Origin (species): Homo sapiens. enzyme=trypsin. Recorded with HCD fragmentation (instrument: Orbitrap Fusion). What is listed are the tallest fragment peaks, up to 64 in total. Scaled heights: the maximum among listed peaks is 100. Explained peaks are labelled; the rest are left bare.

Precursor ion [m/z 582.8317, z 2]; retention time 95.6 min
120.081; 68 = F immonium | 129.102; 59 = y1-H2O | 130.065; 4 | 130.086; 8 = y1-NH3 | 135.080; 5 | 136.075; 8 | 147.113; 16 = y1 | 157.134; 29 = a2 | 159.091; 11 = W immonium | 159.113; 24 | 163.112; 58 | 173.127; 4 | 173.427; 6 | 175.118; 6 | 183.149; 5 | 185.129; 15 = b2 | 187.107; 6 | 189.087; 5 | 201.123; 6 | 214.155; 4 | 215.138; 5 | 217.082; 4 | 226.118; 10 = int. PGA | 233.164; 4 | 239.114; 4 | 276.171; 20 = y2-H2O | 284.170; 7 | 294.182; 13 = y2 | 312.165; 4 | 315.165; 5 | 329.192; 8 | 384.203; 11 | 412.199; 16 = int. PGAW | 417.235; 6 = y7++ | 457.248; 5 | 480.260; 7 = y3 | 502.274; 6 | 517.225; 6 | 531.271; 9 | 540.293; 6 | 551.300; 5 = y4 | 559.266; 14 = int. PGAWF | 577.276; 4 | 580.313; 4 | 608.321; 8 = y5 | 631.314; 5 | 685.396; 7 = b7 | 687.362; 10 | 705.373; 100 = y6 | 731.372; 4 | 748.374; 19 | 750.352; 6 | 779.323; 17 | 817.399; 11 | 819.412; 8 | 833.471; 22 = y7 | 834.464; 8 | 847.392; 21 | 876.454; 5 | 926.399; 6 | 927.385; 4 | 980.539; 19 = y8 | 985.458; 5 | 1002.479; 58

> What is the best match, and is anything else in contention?
ALFKPGAWFK
How sure: 99%

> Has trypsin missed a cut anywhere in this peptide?
No site was missed.